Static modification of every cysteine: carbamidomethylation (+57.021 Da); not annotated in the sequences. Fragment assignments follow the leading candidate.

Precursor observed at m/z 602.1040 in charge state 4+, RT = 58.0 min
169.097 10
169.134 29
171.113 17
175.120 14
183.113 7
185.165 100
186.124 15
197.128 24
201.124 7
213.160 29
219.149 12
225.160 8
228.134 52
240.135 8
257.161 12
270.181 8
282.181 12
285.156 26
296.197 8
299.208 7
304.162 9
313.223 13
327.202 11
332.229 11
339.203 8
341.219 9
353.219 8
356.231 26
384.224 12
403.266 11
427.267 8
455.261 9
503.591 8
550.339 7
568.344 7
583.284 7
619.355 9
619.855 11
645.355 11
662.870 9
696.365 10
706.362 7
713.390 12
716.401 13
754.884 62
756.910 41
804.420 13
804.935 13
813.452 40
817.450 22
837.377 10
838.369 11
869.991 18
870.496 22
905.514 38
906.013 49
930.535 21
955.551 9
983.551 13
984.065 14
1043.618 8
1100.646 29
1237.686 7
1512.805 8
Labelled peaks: y3 332.229, y4 403.266, y7 716.401, y8 817.450, y9 930.535, y10 1043.618, y11 1100.646, y12 1237.686, y12++ 619.355, y13++ 662.870, y14++ 713.390, y15 1512.805, y15++ 756.910, y16++ 813.452, y17++ 869.991, y18++ 905.514, y20++ 983.551, b2 213.160, b3 270.181, b4 327.202, y16-NH3++ 804.935, a2 185.165, a4 299.208, int LG 171.113, int IS-H2O 183.113, int GK 186.124, int IS 201.124, int LGG 228.134, int AGK 257.161, int GGLG 285.156, int LGGL 341.219, y12++ 13C 619.855, y17++ 13C 870.496, y18++ 13C 906.013
Proposed peptide: VLGGLGVAIISTSHGLLTGQQAGKK
Reliability: confident, 99%
Not ruled out: none
Calculated monoisotopic mass: 2404.3802 Da | Mass error: +2.8 ppm

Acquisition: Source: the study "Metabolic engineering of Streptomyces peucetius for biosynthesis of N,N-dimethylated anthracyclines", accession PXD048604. Sample: Streptomyces peucetius subsp. caesius. The proteins underwent trypsin digestion. Spectra were recorded on Q Exactive HF using HCD fragmentation.